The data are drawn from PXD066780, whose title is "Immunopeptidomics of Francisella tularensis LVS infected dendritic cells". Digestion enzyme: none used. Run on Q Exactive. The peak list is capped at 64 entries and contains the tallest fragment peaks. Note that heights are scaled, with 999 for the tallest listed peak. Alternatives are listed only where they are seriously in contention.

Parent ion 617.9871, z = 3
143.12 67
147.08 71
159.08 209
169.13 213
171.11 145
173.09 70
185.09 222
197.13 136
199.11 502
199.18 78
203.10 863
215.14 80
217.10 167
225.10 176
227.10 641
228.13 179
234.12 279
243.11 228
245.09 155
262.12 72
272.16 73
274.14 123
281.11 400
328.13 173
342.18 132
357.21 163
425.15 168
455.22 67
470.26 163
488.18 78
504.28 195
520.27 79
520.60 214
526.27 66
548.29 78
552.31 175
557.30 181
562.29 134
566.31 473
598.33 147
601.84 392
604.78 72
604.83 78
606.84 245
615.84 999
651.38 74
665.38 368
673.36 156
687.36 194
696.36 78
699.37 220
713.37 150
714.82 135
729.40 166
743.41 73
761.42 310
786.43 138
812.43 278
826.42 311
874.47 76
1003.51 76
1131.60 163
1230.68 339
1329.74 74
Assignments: y2 281.11, b3 357.21, b4 504.28, b6 761.42, b10 1131.60, b10^2 566.31, b11 1230.68, b11^2 615.84, b12 1329.74, b12^2 665.38, b13^2 729.40, b14^2 786.43, b6-H2O 743.41, b10-H2O^2 557.30, b11-H2O^2 606.84, int(TAV) 272.16, int(TTA) 274.14, int(VQN) 342.18, int(PTTAV) 470.26
Proposed sequence: KVEFKEPTTAVVQNFD (secure)
PTMs: none; Error: -1.1 ppm; Share of listed intensity explained: 37%; Bond coverage: 8 of 15; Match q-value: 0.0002; Protein match: Malonyl CoA-acyl carrier protein transacylase (fabD, A0AAI8FSB1); Location: 218-233; Observed mass: 1850.939 Da; Order not fixed by the main ion series: K1-E3, K5-E6, P7-A10, F15-D16